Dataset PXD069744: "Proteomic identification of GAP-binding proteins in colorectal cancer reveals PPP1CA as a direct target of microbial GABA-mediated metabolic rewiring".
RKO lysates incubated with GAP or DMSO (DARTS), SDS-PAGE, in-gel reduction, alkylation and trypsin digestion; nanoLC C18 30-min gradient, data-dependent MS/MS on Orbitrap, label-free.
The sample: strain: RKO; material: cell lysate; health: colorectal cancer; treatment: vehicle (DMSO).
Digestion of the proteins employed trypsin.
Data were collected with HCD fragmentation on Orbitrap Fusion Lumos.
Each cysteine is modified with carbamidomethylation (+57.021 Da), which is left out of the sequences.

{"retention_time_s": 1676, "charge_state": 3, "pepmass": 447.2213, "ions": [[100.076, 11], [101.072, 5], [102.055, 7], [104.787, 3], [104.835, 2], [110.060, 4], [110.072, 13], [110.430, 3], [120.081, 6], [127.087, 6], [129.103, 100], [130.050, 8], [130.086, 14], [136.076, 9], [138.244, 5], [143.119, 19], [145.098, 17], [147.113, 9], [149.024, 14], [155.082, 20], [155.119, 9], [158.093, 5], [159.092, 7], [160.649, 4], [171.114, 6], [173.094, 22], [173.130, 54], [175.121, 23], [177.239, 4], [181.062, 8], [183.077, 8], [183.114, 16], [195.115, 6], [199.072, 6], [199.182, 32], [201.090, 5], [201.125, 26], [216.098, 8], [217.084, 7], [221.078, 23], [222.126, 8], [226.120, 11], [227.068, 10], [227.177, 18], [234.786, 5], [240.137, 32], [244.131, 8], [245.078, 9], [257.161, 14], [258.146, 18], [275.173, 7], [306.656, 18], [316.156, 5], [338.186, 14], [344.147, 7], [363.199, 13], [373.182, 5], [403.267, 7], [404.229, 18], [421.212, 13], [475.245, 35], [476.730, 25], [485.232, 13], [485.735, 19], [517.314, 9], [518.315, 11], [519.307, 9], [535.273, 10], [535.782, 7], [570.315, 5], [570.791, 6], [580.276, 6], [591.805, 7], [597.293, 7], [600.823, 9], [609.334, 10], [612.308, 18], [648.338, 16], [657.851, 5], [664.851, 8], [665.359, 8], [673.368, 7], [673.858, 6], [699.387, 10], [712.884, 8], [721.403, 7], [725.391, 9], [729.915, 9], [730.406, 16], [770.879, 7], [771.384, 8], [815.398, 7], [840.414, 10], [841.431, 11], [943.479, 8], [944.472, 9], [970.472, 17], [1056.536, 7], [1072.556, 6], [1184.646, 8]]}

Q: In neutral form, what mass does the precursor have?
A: 1338.642 Da, obtained as 3 × (m/z − 1.00728).

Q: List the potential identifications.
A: EAAVEDLHHYR (prob. 0.99)

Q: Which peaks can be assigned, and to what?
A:
* 175.121 = y1
* 338.186 = y2
* 475.245 = y3
* 612.308 = y4
* 306.656 = y4^2+
* 725.391 = y5
* 363.199 = y5^2+
* 840.414 = y6
* 485.232 = y7^2+
* 201.090 = b2
* 158.093 = y1-NH3
* 597.293 = y10-NH3^2+
* 183.077 = b2-H2O
* 102.055 = a1
* 173.094 = a2
* 244.131 = a3
* 110.072 = immonium H
* 136.076 = immonium Y

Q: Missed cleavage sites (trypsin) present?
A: No site was missed.

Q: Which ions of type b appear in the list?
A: b2.

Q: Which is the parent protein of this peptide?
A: Phosphatidylserine decarboxylase proenzyme, mitochondrial (PISD, Q9UG56), residues 153 to 163.